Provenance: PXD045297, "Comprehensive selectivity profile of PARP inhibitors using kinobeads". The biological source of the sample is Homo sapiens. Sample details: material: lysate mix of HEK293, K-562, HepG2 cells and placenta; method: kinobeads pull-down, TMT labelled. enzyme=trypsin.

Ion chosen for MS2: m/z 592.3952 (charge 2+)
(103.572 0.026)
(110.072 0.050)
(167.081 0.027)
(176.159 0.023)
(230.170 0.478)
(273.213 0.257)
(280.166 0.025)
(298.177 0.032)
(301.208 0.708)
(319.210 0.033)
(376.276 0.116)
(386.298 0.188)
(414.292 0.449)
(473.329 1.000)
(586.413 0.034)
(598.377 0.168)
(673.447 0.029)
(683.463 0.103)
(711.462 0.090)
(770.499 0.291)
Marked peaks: 473.329 y2, 301.208 b1, 230.170 cleaved tag, 414.292 b2, 770.499 y5, 273.213 a1, 386.298 a2, 598.377 b4, 376.276 y1, 683.463 a5, 711.462 b5, 586.413 y3, 298.177 int(LPS), 673.447 y4, 280.166 int(LPS-H2O)
Ranking:
1) (tmt)-ALPSIPK(tmt), almost certain
Modified residues: a TMT 6/10/11-plex tag on the N-terminus and a TMT 6/10/11-plex tag on K7
Chemical formula: C50[13C]8H100N10[15N]2O13
Calculated mass: 1182.7742 Da
Error: +1.4 ppm
Explained intensity: 96%
Bond coverage: 6 of 6
From protein: Focal adhesion kinase 1 (PTK2, Q05397)
Location: 369-375
Order taken from the database: none